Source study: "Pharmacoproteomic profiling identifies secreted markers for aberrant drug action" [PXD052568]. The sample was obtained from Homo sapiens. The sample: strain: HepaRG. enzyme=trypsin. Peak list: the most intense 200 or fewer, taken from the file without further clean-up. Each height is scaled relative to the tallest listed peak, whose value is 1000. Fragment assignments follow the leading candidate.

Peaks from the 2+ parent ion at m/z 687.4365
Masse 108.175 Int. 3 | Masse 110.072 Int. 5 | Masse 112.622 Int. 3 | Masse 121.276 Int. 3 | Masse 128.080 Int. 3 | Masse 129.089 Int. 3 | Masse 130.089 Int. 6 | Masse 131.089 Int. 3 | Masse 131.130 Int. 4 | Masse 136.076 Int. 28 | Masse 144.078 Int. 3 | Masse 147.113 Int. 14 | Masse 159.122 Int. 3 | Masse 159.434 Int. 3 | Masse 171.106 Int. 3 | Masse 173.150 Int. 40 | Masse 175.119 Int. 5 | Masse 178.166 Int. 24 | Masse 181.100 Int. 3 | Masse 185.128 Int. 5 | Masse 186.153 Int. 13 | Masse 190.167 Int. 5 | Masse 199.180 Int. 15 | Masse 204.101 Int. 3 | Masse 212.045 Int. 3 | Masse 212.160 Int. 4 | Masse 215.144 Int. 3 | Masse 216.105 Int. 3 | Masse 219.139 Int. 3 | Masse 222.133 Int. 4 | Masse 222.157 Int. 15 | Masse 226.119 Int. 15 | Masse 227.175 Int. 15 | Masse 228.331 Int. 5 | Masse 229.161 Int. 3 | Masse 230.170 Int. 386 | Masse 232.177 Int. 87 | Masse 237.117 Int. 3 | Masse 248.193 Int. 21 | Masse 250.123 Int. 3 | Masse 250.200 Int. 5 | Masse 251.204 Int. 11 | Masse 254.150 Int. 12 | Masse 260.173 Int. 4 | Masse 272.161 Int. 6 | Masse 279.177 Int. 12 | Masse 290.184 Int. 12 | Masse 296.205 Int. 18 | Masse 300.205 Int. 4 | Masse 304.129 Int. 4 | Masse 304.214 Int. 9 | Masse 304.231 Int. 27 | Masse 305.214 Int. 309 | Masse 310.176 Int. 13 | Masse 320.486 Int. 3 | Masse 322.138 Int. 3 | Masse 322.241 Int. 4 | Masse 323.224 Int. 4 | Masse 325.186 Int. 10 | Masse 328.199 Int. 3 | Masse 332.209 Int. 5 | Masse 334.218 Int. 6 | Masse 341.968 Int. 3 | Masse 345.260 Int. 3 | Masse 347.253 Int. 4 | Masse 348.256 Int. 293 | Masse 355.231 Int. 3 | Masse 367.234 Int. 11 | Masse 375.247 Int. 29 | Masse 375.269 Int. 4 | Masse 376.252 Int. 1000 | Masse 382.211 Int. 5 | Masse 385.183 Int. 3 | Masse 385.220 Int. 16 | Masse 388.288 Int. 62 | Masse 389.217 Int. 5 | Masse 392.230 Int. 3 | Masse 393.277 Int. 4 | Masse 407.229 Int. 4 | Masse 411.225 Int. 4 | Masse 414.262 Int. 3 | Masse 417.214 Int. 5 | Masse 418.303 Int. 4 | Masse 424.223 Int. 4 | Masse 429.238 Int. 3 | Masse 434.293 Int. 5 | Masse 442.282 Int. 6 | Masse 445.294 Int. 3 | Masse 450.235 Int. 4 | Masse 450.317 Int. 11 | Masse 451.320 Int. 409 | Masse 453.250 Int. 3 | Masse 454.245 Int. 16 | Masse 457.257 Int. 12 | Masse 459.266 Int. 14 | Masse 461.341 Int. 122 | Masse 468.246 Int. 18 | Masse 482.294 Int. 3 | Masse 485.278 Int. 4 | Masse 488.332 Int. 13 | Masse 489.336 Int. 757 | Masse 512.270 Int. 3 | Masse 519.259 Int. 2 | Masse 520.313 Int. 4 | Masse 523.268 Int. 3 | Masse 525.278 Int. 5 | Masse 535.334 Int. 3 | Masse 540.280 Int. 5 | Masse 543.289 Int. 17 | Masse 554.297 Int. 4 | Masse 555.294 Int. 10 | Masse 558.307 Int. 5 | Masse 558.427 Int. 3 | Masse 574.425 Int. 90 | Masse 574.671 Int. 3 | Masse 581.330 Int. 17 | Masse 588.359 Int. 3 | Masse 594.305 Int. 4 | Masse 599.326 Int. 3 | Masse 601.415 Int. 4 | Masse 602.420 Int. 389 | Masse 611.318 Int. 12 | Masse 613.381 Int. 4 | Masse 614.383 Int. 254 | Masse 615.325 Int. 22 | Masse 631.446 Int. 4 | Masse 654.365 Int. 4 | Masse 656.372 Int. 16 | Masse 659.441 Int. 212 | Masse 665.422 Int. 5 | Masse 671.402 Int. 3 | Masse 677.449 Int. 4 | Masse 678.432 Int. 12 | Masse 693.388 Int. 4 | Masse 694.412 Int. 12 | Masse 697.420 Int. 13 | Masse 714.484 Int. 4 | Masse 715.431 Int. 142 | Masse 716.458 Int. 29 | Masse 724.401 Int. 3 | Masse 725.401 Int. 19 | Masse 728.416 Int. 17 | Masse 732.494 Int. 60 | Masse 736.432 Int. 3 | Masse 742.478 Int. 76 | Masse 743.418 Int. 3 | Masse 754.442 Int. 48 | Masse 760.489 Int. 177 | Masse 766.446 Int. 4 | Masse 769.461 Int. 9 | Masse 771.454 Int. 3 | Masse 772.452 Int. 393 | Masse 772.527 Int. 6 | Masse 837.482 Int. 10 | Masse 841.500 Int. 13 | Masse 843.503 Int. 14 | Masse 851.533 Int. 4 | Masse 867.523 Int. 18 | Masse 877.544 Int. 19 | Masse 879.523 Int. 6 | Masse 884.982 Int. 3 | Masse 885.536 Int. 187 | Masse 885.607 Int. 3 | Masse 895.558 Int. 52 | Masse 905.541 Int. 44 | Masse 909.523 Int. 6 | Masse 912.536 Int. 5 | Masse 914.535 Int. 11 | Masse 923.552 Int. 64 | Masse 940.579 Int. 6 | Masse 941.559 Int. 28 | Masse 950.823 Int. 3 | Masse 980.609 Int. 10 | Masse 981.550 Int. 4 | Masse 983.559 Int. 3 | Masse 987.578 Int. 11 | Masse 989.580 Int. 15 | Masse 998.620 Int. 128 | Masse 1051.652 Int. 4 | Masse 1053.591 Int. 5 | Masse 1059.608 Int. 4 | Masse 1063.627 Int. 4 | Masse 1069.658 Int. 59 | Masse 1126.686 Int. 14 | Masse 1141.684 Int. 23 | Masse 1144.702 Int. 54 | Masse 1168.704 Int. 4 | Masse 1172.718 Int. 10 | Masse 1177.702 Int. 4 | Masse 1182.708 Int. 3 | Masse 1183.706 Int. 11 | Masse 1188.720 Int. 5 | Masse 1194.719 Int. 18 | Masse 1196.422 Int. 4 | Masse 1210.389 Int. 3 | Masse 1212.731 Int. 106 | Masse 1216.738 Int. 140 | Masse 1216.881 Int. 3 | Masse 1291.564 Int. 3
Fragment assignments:
451.320	y1 +K[+304.2071]
614.383	y2 +Y
715.431	y3 +T
772.452	y4 +G
885.536	y5 +L
998.620	y6 +L
376.252	b1 +[+304.2071]-A
489.336	b2 +L
602.420	b3 +L
659.441	b4 +G
760.489	b5 +T
923.552	b6 +Y
434.293	y1-17
697.420	y3-18
754.442	y4-18
867.523	y5-18
980.609	y6-18
742.478	b5-18
905.541	b6-18
348.256	a1
461.341	a2
574.425	a3
631.446	a4
732.494	a5
895.558	a6
678.432	parent-18^2+
199.180	internal LL-28
227.175	internal LL
254.150	internal LGT-18
272.161	internal LGT
304.129	internal GTY-18
322.138	internal GTY
136.076	immonium Y
305.214	cleaved tag
131.130	reporter ion
Match: [+304.2071]-ALLGTYK[+304.2071] (confidence 0.99)
Elemental formula: C52[13C]14H110N10[15N]4O16
Calculated mass: 1372.8575 Da
Error: +0.7 ppm
Matched intensity: 72%
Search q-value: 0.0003
From protein: Lipopolysaccharide-induced tumor necrosis factor-alpha factor (LITAF, Q99732)
Stretches of unproven order: none